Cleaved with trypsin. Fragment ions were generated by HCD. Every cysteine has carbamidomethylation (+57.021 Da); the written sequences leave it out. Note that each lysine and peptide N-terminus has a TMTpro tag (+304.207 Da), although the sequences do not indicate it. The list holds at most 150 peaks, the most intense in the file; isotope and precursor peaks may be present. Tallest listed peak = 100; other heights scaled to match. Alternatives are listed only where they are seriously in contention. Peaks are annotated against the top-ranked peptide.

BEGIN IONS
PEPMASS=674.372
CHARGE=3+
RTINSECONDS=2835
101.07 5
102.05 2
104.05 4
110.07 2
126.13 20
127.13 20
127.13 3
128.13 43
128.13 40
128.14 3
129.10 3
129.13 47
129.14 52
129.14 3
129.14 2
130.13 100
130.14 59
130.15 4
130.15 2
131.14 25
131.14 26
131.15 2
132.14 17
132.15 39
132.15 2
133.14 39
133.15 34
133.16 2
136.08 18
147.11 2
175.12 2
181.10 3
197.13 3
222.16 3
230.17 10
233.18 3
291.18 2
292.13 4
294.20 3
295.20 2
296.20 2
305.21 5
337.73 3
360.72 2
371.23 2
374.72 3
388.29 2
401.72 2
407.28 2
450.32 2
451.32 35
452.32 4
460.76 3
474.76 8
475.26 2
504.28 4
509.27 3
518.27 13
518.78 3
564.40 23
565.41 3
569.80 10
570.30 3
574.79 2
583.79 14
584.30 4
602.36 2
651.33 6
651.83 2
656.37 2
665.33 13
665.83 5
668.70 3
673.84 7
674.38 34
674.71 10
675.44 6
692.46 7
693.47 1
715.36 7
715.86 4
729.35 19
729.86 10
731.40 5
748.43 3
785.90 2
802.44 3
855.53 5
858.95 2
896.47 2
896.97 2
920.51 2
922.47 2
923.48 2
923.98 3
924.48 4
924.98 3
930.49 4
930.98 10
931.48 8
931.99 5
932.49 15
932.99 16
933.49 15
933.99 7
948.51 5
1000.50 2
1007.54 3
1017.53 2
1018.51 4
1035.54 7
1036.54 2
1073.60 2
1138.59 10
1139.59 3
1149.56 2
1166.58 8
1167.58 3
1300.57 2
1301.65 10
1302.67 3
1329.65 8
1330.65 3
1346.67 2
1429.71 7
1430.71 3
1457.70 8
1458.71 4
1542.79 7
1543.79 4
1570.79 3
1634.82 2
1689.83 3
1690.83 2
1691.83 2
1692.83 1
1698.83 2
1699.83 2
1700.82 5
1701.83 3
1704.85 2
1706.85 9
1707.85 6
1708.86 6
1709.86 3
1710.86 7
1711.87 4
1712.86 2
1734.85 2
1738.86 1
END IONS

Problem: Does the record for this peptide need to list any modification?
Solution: None to report.

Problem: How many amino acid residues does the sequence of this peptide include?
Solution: The peptide is 12 residues long.

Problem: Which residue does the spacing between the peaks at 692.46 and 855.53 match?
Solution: A gap of 163.07 fits tyrosine (Y), residue mass 163.06.

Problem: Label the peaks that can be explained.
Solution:
  451.32 y1
  564.40 y2
  692.46 y3
  855.53 y4
  1073.60 y6
  748.43 b4
  374.72 b4^2
  948.51 b6
  474.76 b6^2
  1035.54 b7
  518.27 b7^2
  1166.58 b8
  583.79 b8^2
  1329.65 b9
  665.33 b9^2
  1457.70 b10
  729.35 b10^2
  1570.79 b11
  785.90 b11^2
  602.36 b3-NH3
  731.40 b4-NH3
  802.44 b5-NH3
  401.72 b5-NH3^2
  1017.53 b7-H2O
  1018.51 b7-NH3
  509.27 b7-H2O^2
  1149.56 b8-NH3
  574.79 b8-H2O^2
  920.51 a6
  1007.54 a7
  1138.59 a8
  1301.65 a9
  1429.71 a10
  1542.79 a11
  668.70 prec-NH3^3
  292.13 YQ internal
  101.07 imm Q
  102.05 imm E
  104.05 imm M
  136.08 imm Y
  305.21 intact tag
  126.13 tag reporter
  127.13 tag reporter
  127.13 tag reporter
  128.13 tag reporter
  128.13 tag reporter
  128.14 tag reporter
  129.13 tag reporter
  129.14 tag reporter
  129.14 tag reporter
  129.14 tag reporter
  130.13 tag reporter
  130.14 tag reporter
  130.15 tag reporter
  130.15 tag reporter
  131.14 tag reporter
  131.14 tag reporter
  131.15 tag reporter
  132.14 tag reporter
  132.15 tag reporter
  132.15 tag reporter
  133.14 tag reporter
  133.15 tag reporter
  133.16 tag reporter
  452.32 y1+i
  475.26 b6^2+i
  518.78 b7^2+i
  565.41 y2+i
  584.30 b8^2+i
  665.83 b9^2+i
  693.47 y3+i
  729.86 b10^2+i
  1036.54 b7+i
  1139.59 a8+i
  1167.58 b8+i
  1302.67 a9+i
  1330.65 b9+i
  1430.71 a10+i
  1458.71 b10+i
  1543.79 a11+i

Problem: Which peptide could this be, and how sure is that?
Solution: SRAEAESMYQIK
Probability: 99%
Competing matches: none close